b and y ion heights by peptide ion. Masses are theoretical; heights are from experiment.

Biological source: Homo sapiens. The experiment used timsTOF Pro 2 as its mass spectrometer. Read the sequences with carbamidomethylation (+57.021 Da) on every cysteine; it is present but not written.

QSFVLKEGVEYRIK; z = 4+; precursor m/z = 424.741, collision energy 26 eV
416.298 37 y3
445.243 51 b8^2+
497.272 71 y8^2+
561.319 64 y9^2+
579.361 34 y4
617.861 100 y10^2+
667.396 43 y11^2+
708.404 46 y5
807.472 47 y6
864.494 73 y7
993.536 45 y8
1121.631 48 y9

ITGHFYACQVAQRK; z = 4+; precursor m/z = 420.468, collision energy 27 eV
431.272 65 y3
502.310 100 y4
556.288 82 b5
562.287 97 y9^2+
601.378 73 y5
635.822 27 y10^2+
719.351 48 b6
729.437 43 y6
790.388 52 b7
960.504 43 y8

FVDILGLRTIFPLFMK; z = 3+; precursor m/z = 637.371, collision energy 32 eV
362.171 39 b3
425.222 61 y3
475.255 63 b4
588.339 25 b5
635.359 38 y5
661.886 67 y11^2+
718.428 74 y12^2+
758.445 39 b7
774.970 51 y13^2+
832.484 100 y14^2+
882.018 57 y15^2+
914.546 67 b8
1128.678 56 b10
1322.765 46 y11

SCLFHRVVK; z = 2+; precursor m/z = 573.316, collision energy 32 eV
248.070 65 b2
361.154 36 b3
501.351 48 y4
508.222 8 b4
638.410 73 y5
645.281 14 b5
785.478 100 y6
801.382 18 b6
898.562 61 y7
900.451 43 b7
999.519 39 b8
1058.593 43 y8

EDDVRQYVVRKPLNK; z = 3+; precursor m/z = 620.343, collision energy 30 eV
261.156 58 y2
427.782 56 y7^2+
453.701 58 b7^2+
471.293 44 y4
477.316 38 y8^2+
503.235 12 b8^2+
552.770 17 b9^2+
558.848 29 y9^2+
599.388 36 y5
615.273 27 b5
622.877 73 y10^2+
630.820 44 b10^2+
694.868 55 b11^2+
700.928 48 y11^2+
743.332 17 b6
743.394 36 b12^2+
750.462 65 y12^2+
755.489 44 y6
799.936 82 b13^2+
807.976 44 y13^2+
854.557 32 y7
856.958 100 b14^2+
865.489 42 y14^2+
906.395 24 b7
953.625 45 y8
1005.464 32 b8
1244.747 36 y10

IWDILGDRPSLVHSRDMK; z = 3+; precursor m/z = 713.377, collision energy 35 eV
278.153 55 y2
415.198 43 b3
528.282 38 b4
549.281 33 y4
641.366 33 b5
749.383 63 y13^2+
773.372 26 y6
805.925 49 y14^2+
862.467 61 y15^2+
919.981 100 y16^2+
930.989 38 b16^2+
1013.020 67 y17^2+

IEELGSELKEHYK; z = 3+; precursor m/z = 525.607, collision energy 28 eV
243.134 54 b2
310.176 36 y2
352.690 27 y5^2+
372.177 30 b3
409.232 39 y6^2+
447.235 25 y3
485.261 30 b4
517.269 29 y8^2+
542.282 12 b5
545.780 36 y9^2+
576.278 29 y4
602.322 67 y10^2+
629.314 31 b6
666.843 38 y11^2+
704.373 15 y5
731.365 100 y12^2+
758.357 33 b7
817.457 25 y6
871.441 19 b8
946.499 29 y7
1033.531 16 y8
1090.553 19 y9
1203.637 20 y10

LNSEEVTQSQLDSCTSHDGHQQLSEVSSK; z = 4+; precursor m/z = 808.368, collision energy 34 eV
228.134 42 b2
315.166 57 b3
420.245 56 y4
573.251 34 b5
657.818 100 y12^2+
672.320 51 b6
820.387 91 y15^2+
900.402 75 y16^2+
901.426 63 b8
1001.432 60 y18^2+
1057.974 49 y19^2+
1122.003 47 y20^2+
1165.519 55 y21^2+
1280.072 80 y23^2+
1314.628 24 y12
1329.607 39 y24^2+

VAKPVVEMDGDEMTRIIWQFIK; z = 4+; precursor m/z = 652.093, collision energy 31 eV
260.197 40 y2
297.702 30 b6^2+
362.224 25 b7^2+
427.744 27 b8^2+
495.329 28 b5
535.324 17 y4
594.397 41 b6
721.403 24 y5
723.440 35 b7
732.905 26 y11^2+
790.419 49 y12^2+
818.929 39 y13^2+
834.487 15 y6
876.443 100 y14^2+
941.963 23 y15^2+
942.982 52 b17^2+
947.571 19 y7
969.507 13 b9
1006.484 28 y16^2+
1056.019 14 y17^2+
1154.079 25 y19^2+
1204.720 16 y9

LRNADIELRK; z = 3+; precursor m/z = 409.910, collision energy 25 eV
285.653 46 b5^2+
342.195 28 b6^2+
384.235 78 b3
387.229 36 y6^2+
416.298 58 y3
455.272 66 b4
541.309 3 b9^2+
545.341 61 y4
570.299 100 b5
658.425 17 y5
683.383 36 b6
773.452 25 y6

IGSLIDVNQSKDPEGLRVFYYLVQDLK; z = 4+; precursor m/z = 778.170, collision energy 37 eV
258.145 49 b3
260.197 42 y2
371.229 43 b4
375.224 18 y3
484.313 34 b5
503.282 68 y4
698.408 45 b7
722.403 26 y11^2+
777.394 100 b15^2+
778.945 51 y12^2+
807.456 33 y13^2+
871.977 69 y14^2+
878.498 38 y7
920.504 47 y15^2+
978.017 57 y16^2+
1041.562 30 y8
1042.065 50 y17^2+
1085.581 49 y18^2+
1149.610 34 y19^2+
1198.118 85 b21^2+
1206.632 61 y20^2+
1254.660 40 b22^2+
1270.664 34 b12
1304.194 69 b23^2+
1313.679 58 y22^2+
1370.221 26 y23^2+
1426.763 29 y24^2+
1498.790 27 y26^2+